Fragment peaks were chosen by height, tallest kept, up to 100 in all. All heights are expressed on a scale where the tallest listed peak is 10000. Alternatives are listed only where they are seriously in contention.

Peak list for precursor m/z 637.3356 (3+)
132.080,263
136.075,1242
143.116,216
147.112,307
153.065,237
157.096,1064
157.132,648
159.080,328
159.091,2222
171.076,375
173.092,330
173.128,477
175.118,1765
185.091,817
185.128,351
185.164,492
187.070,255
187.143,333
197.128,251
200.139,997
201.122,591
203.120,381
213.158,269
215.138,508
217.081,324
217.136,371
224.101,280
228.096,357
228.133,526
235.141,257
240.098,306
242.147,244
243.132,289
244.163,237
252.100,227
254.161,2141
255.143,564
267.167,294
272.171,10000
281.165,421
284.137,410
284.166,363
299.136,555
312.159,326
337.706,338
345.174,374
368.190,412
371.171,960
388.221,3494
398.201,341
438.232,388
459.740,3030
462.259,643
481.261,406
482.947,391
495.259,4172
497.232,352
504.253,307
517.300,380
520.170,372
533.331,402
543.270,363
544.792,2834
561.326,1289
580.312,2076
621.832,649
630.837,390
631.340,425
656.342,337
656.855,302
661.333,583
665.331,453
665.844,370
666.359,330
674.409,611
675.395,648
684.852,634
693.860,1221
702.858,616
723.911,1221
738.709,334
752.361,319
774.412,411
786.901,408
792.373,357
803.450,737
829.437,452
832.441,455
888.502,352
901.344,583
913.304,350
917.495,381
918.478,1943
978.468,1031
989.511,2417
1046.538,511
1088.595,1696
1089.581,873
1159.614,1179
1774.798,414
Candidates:
1. LYRLQEDGLSVWFQR (probable, 90%)
PTMs: none
Molecular formula: C88H132N24O24
Theoretical neutral mass: 1908.9846 Da
Precursor mass error: +0.2 ppm
Backbone bonds with an ion: 6 of 14
Source protein: Phosphoinositide phospholipase C (PLCD3, A0A8C0MCX3)
Organism: Canis lupus
Measured neutral mass: 1908.985 Da
Fragment matches:
459.740 b7^2
544.792 b9^2
159.091 imm W
918.478 b7
175.118 y1
1088.595 b9
136.075 imm Y
803.450 b6
674.409 b5
631.340 precursor-H2O^3
917.495 y7-H2O
217.136 b3^2
337.706 b5^2

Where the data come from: Sample source (organism): Canis lupus familiaris. MDCK cells with Tet-induced Scrib shRNA, biotin-switch assay, S-nitrosylated cysteines labelled with iodoTMT, anti-FLAG immunoprecipitation of ASK1, tryptic digestion, LC-MS/MS on Q Exactive. Conditions of this sample: strain: MDCK; material: cells; genotype: FLAG-tagged ASK1 stable expression with tetracycline-inducible Scrib shRNA; extract: biotin switch, anti-FLAG immunoprecipitation of ASK1, trypsin digest. The digesting enzyme was trypsin. Data acquired on Q Exactive.